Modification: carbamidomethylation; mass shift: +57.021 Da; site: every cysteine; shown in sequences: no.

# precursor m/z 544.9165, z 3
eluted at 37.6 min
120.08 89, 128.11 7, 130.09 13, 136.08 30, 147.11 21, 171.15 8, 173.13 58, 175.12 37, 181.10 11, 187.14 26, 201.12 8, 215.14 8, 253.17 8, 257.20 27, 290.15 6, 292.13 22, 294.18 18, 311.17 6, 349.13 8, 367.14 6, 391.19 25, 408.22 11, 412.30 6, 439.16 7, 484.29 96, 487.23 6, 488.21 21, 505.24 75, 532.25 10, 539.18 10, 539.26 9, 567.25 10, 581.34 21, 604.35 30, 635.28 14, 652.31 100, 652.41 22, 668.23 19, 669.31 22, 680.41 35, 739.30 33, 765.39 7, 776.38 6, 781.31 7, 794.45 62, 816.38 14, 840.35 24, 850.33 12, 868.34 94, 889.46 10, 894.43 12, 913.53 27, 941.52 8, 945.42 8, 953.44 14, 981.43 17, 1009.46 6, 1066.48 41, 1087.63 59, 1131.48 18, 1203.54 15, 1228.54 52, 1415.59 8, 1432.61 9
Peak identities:
- y1 +R, 175.12
- y2 +D, 290.15
- y3 +T, 391.19
- y4 +N, 505.24
- y5 +F, 652.31
- y6 +I, 765.39
- y7 +E, 894.43
- y8 +D, 1009.46
- y9 +G, 1066.48
- y10 +H, 1203.54
- y12 +ND, 1432.61
- b2 +SI, 201.12
- b5 +NDH, 567.25
- b7 +GD, 739.30
- b8 +E, 868.34
- b9 +I, 981.43
- y4-H2O, 487.23
- y4-NH3, 488.21
- y5-NH3, 635.28
- y12-NH3, 1415.59
- b8-H2O, 850.33
- a2, 173.13
- a5, 539.26
- a8, 840.35
- a9, 953.44
- internal-NDH, 367.14
- internal-HGDE, 439.16
- imm. F, 120.08
Call: SINDHGDEIFNTDR
Assignment confidence: 99%
PTMs: none
Calculated monoisotopic mass: 1631.7176 Da
Share of listed intensity explained: 50%
Bonds covered: 11 of 13
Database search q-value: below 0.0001
Probable second peptide in the scan: LRVDPVNFK/2 at m/z 544.32, with y1 147.11, y2 294.18, y3 408.22, b4 484.29, b5 581.34, y5 604.35, b6 680.41, b7 794.45, b8 941.52

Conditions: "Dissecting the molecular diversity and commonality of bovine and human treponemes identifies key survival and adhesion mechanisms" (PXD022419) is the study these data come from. Experimental condition: organism: Treponema phagedenis; material: cell pellet. Digestion protease: trypsin. The mass spectrometer was Q Exactive.